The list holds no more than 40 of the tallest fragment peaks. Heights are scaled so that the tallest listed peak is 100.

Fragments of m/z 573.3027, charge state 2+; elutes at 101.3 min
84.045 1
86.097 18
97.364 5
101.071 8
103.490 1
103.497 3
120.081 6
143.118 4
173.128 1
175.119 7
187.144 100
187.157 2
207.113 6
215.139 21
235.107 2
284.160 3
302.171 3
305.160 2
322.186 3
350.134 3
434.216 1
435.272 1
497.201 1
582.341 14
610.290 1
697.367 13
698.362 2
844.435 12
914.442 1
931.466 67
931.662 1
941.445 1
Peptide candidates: {"TLSFDFLFR": "near certain"}
Modifications: none
Theoretical neutral mass: 1144.5917 Da
Intensity explained: 90%
Cleavages seen: 7 of 8
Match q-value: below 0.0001
Source protein: L-asparagine ABC transporter membrane protein / L-glutamine ABC transporter membrane protein / L-glutamate ABC transporter membrane protein / L-aspartate ABC transporter membrane protein (Pden_0794, A1B062)
Protein's organism: Paracoccus denitrificans
Neutral mass: 1144.591 Da
What each peak is: a2 (187.144); y7 (931.466); b2 (215.139); Imm-L/I (86.097); y4 (582.341); y5 (697.367); y6 (844.435); y1 (175.119); Imm-F (120.081); int(SF-CO) (207.113); b3-H2O (284.160); int(SFD) (350.134); b3 (302.171); y2 (322.186); int(SF) (235.107); y2-NH3 (305.160); int(SFDF) (497.201); y7-NH3 (914.442); y3 (435.272)

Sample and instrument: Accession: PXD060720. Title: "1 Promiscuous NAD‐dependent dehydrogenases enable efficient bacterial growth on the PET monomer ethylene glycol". The analysed material came from Paracoccus denitrificans SD1. The study asks which enzymes let Paracoccus denitrificans grow on the PET monomer ethylene glycol. Label-free whole-cell proteomics compared cells grown on ethylene glycol with cells grown on glyoxylate, and also profiled laboratory-evolved strains grown on ethylene glycol. Proteins were digested with trypsin. MS2 spectra: HCD, acquired on Orbitrap Exploris 480.